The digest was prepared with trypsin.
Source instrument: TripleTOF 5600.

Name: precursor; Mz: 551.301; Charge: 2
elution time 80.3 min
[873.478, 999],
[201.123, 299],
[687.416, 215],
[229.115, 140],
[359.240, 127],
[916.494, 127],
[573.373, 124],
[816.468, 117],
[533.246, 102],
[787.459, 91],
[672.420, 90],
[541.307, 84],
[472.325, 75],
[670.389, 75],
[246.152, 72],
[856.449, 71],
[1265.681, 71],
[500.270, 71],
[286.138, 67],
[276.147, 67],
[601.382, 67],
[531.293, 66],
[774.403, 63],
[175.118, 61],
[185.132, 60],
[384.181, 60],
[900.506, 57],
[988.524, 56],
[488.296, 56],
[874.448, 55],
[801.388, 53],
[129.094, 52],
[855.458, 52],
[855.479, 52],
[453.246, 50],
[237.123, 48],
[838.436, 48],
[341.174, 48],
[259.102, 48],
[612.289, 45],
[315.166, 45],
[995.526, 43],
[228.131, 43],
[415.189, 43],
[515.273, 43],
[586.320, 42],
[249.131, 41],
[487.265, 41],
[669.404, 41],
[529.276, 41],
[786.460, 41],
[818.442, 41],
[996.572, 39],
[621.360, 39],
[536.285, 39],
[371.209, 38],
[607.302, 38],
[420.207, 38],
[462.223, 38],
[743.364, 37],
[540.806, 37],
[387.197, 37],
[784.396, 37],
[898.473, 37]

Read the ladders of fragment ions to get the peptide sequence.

The 2+ precursor ion, m/z 551.301, has neutral mass 1100.587 Da.

Take water plus a proton (19.018) as the start and read the y series from the C-terminus:
y1 175.118: +156.100 = R
y2 246.152: +71.034 = A
y3 359.240: +113.088 = L/I
y4 472.325: +113.085 = L/I
y5 573.373: +101.048 = T
y6 687.416: +114.043 = N
y7 816.468: +129.052 = E
y8 873.478: +57.010 = G
Remaining mass between the last y ion and MH+: 228.12 = a gap (could be D + L/I, or E + V, in either order)

b series read N-terminus first; origin at a proton (1.007):
b2 229.115: +228.108 = a gap (could be D + L/I, or E + V, or M + P, in either order)
b3 286.138: +57.023 = G
b4 415.189: +129.051 = E
b ion 743.364: +328.175 = an unread stretch
b ion 856.449: +113.085 = L/I
Mass difference, last b ion to MH+ minus H2O: 227.14 = a gap (could be A + R, or L/I + N, or Q + V, in either order)

Together the steps give <228.108>GENTLLAR, with each open stretch written as its mass. Leu and Ile weigh the same, so both are written L.

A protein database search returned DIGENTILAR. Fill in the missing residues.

DI accounts for the 228.108 gap (calc. 228.111).
Whole peptide: calculated 1100.583 Da, measured 1100.587.

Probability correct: 98%
Ions assigned: y1 175.118; a2 201.123; b2 229.115; y2 246.152; b3 286.138; y3 359.240; b4 415.189; y4 472.325; y5 573.373; y6-H2O 669.404; y6-NH3 670.389; y6 687.416; b7 743.364; y7 816.468; b8-H2O 838.436; y8-H2O 855.458; b8 856.449; y8 873.478